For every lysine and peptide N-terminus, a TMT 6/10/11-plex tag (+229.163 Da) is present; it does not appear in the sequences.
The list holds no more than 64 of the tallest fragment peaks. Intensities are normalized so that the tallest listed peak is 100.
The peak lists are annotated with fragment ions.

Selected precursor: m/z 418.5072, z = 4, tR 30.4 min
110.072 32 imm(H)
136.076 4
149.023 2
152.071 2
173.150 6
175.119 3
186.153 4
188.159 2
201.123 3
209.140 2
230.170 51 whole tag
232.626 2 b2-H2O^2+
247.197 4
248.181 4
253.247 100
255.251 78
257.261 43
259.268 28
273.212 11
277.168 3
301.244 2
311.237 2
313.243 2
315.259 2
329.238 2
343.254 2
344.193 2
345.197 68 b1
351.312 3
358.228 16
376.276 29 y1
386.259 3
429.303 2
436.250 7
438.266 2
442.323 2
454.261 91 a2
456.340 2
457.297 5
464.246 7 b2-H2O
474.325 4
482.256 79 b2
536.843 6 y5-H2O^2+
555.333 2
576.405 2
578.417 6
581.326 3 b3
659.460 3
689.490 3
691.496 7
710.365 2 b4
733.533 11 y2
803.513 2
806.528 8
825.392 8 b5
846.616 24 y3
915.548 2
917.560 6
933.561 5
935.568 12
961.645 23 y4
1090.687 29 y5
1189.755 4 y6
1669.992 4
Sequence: DHVEDIKK (confidence 99%)
Modified residues: only the fixed ones; Formula: C66[13C]12H130N15[15N]3O21; Monoisotopic mass: 1669.9972 Da; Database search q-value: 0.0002; Organism: Pisum sativum; Observed mass: 1670.000 Da; Order not fixed by the main ion series: none

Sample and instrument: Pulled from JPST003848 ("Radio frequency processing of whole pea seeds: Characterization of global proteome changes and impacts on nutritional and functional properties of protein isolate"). The sample material stems from Lathyrus oleraceus subsp. oleraceus. Sample conditions: material: seed protein isolate. Digestion of the proteins employed trypsin. Spectra from Q Exactive.